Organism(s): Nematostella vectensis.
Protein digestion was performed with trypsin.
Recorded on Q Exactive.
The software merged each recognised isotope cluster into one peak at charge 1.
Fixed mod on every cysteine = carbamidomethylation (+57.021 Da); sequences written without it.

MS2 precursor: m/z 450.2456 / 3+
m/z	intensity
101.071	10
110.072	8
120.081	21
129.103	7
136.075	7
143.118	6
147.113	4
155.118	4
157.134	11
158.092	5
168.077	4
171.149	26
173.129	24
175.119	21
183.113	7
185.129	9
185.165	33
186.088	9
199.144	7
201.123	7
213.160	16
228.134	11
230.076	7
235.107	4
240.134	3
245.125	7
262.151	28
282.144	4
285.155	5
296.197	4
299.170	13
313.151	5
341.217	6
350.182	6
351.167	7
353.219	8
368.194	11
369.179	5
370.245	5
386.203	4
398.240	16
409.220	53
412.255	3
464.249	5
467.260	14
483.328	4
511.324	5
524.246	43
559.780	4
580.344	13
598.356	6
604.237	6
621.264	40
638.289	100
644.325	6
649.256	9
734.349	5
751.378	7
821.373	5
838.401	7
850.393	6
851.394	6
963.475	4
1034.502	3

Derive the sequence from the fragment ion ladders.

The uncharged mass of the precursor at m/z 450.2456 (3+) is 1347.715 Da.

From the C-terminus, the y series, with water plus one proton (19.018) as its origin:
y1 175.119: +156.101 = R
y2 262.151: +87.032 = S
y3 409.220: +147.069 = F
y4 524.246: +115.026 = D
y5 638.289: +114.043 = N
y6 751.378: +113.089 = L/I
y7 838.401: +87.023 = S
From the final y ion to the whole peptide (MH+): 510.32 = a gap of unknown composition

b-ion ladder, read starting at the N-terminus, from a single proton (1.007):
b2 213.160: +212.153 = a gap (could be L/I + V, in either order)
b3 341.217: +128.057 = Q
b4 398.240: +57.023 = G
b5 511.324: +113.084 = L/I
b6 598.356: +87.032 = S

Partial sequence: [gap 212.153]QGLSLNDFSR. Any L could be I.

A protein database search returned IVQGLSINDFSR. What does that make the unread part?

212.153 = IV (calculated 212.152)
The peptide's calculated mass is 1347.715 Da.

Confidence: 0.99
What each peak is: 101.071 (imm(Q)); 120.081 (imm(F)); 158.092 (y1-NH3); 173.129 (internal LS-CO); 175.119 (y1); 183.113 (internal LS-H2O); 185.165 (a2); 186.088 (internal QG); 201.123 (internal LS); 213.160 (b2); 228.134 (internal VQ); 230.076 (internal ND); 235.107 (internal FS); 245.125 (y2-NH3); 262.151 (y2); 285.155 (internal VQG); 299.170 (internal QGL); 341.217 (b3); 370.245 (a4); 386.203 (internal QGLS); 398.240 (b4); 409.220 (y3); 483.328 (a5); 511.324 (b5); 524.246 (y4); 559.780 (y10-H2O 2+); 580.344 (b6-H2O); 598.356 (b6); 621.264 (y5-NH3); 638.289 (y5); 734.349 (y6-NH3); 751.378 (y6); 821.373 (y7-NH3); 838.401 (y7)